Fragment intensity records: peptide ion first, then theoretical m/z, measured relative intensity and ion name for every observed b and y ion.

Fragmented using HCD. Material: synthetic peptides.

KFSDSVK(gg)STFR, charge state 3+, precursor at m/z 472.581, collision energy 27
#1 175.119 : 5 "y1+"
#2 276.171 : 2 "b2+"
#3 322.187 : 6 "y2+"
#4 363.203 : 1 "b3+"
#5 376.706 : 28 "y5++"
#6 423.235 : 18 "y3+"
#7 426.240 : 4 "y6++"
#8 453.738 : 5 "b7++"
#9 469.756 : 4 "y7++"
#10 478.230 : 10 "b4+"
#11 497.254 : 1 "b8++"
#12 510.267 : 100 "y4+"
#13 527.270 : 1 "y8++"
#14 565.262 : 16 "b5+"
#15 570.786 : 3 "y9++"
#16 621.312 : 1 "b10++"
#17 644.320 : 4 "y10++"
#18 664.330 : 26 "b6+"
#19 752.405 : 31 "y5+"
#20 851.473 : 2 "y6+"
#21 906.468 : 1 "b7+"
#22 938.505 : 2 "y7+"

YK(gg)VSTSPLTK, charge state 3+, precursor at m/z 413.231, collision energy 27
#1 136.074 : 22 "immonium Y"
#2 147.113 : 8 "y1+"
#3 203.608 : 1 "b2++"
#4 229.652 : 53 "y4++"
#5 248.160 : 35 "y2+"
#6 273.168 : 7 "y5++"
#7 296.658 : 2 "b4++"
#8 361.245 : 20 "y3+"
#9 406.208 : 17 "b2+"
#10 439.224 : 2 "b7++"
#11 458.297 : 100 "y4+"
#12 505.277 : 16 "b3+"
#13 537.811 : 2 "y9++"
#14 545.329 : 29 "y5+"
#15 592.309 : 7 "b4+"
#16 646.377 : 16 "y6+"
#17 693.357 : 11 "b5+"
#18 733.409 : 18 "y7+"
#19 780.389 : 4 "b6+"
#20 832.477 : 6 "y8+"

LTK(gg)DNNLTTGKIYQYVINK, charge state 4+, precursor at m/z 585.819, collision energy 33
#1 147.113 : 31 "y1+"
#2 215.139 : 33 "b2+"
#3 261.156 : 76 "y2+"
#4 374.240 : 53 "y3+"
#5 400.698 : 19 "b6++"
#6 464.250 : 6 "y7++"
#7 473.308 : 29 "y4+"
#8 572.304 : 16 "b4+"
#9 584.840 : 10 "y9++"
#10 613.351 : 38 "y10++"
#11 636.372 : 33 "y5+"
#12 663.874 : 49 "y11++"
#13 686.347 : 23 "b5+"
#14 714.398 : 100 "y12++"
#15 764.430 : 53 "y6+"
#16 770.940 : 11 "y13++"
#17 800.390 : 64 "b6+"
#18 913.474 : 12 "b7+"
#19 927.493 : 62 "y7+"
#20 1040.578 : 45 "y8+"
#21 1168.672 : 9 "y9+"

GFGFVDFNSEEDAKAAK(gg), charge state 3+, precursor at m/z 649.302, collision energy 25
#1 205.097 : 59 "b2+"
#2 261.156 : 66 "y1+"
#3 262.119 : 46 "b3+"
#4 332.193 : 13 "y2+"
#5 403.230 : 16 "y3+"
#6 409.187 : 27 "b4+"
#7 508.255 : 21 "b5+"
#8 531.325 : 8 "y4+"
#9 588.778 : 18 "y10++"
#10 602.362 : 15 "y5+"
#11 662.312 : 28 "y11++"
#12 717.389 : 30 "y6+"
#13 719.826 : 50 "y12++"
#14 769.360 : 72 "y13++"
#15 770.351 : 10 "b7+"
#16 842.894 : 49 "y14++"
#17 843.376 : 30 "b16++"
#18 846.432 : 42 "y7+"
#19 871.405 : 100 "y15++"
#20 975.474 : 16 "y8+"
#21 1062.506 : 28 "y9+"
#22 1176.549 : 14 "y10+"

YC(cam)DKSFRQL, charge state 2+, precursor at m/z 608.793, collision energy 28
#1 132.102 : 3 "y1+"
#2 260.160 : 4 "y2+"
#3 324.101 : 34 "b2+"
#4 389.732 : 9 "y6++"
#5 416.262 : 12 "y3+"
#6 439.128 : 22 "b3+"
#7 447.246 : 13 "y7++"
#8 479.216 : 7 "b7++"
#9 527.261 : 76 "y8++"
#10 543.245 : 16 "b8++"
#11 563.330 : 18 "y4+"
#12 567.223 : 6 "b4+"
#13 650.362 : 71 "y5+"
#14 654.255 : 5 "b5+"
#15 778.457 : 40 "y6+"
#16 893.484 : 100 "y7+"
#17 957.425 : 9 "b7+"
#18 1053.515 : 15 "y8+"

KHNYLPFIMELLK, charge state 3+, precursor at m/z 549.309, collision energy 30
#1 147.113 : 15 "y1+"
#2 260.197 : 17 "y2+"
#3 266.161 : 4 "b2+"
#4 272.137 : 6 "b4++"
#5 317.186 : 7 "y5++"
#6 328.679 : 10 "b5++"
#7 373.281 : 14 "y3+"
#8 373.728 : 8 "y6++"
#9 377.206 : 27 "b6++"
#10 380.204 : 15 "b3+"
#11 450.740 : 15 "b7++"
#12 495.788 : 43 "y8++"
#13 502.324 : 19 "y4+"
#14 507.282 : 7 "b8++"
#15 543.267 : 16 "b4+"
#16 633.364 : 100 "y5+"
#17 656.352 : 67 "b5+"
#18 746.448 : 82 "y6+"
#19 759.413 : 5 "y12++"
#20 893.516 : 33 "y7+"
#21 900.473 : 55 "b7+"
#22 990.569 : 35 "y8+"
#23 1013.557 : 7 "b8+"

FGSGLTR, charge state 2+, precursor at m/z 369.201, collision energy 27
#1 175.119 : 7 "y1+"
#2 205.097 : 23 "b2+"
#3 267.156 : 1 "y5++"
#4 276.167 : 7 "y2+"
#5 292.129 : 2 "b3+"
#6 389.251 : 6 "y3+"
#7 446.272 : 20 "y4+"
#8 533.304 : 59 "y5+"
#9 590.326 : 100 "y6+"

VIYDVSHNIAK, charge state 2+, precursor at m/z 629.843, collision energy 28
#1 147.113 : 8 "y1+"
#2 213.160 : 33 "b2+"
#3 218.150 : 7 "y2+"
#4 331.234 : 1 "y3+"
#5 376.223 : 2 "b3+"
#6 384.722 : 4 "y7++"
#7 442.235 : 4 "y8++"
#8 445.277 : 6 "y4+"
#9 491.250 : 7 "b4+"
#10 523.767 : 45 "y9++"
#11 580.309 : 19 "y10++"
#12 582.336 : 7 "y5+"
#13 669.368 : 25 "y6+"
#14 768.436 : 18 "y7+"
#15 883.463 : 31 "y8+"
#16 928.452 : 5 "b8+"
#17 1041.536 : 6 "b9+"
#18 1046.526 : 100 "y9+"
#19 1112.573 : 6 "b10+"
#20 1159.611 : 4 "y10+"

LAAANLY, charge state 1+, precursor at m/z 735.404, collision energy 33
#1 182.081 : 8 "y1+"
#2 185.128 : 66 "b2+"
#3 256.166 : 100 "b3+"
#4 295.165 : 27 "y2+"
#5 327.203 : 28 "b4+"
#6 409.208 : 5 "y3+"
#7 441.246 : 62 "b5+"
#8 480.245 : 4 "y4+"
#9 554.330 : 40 "b6+"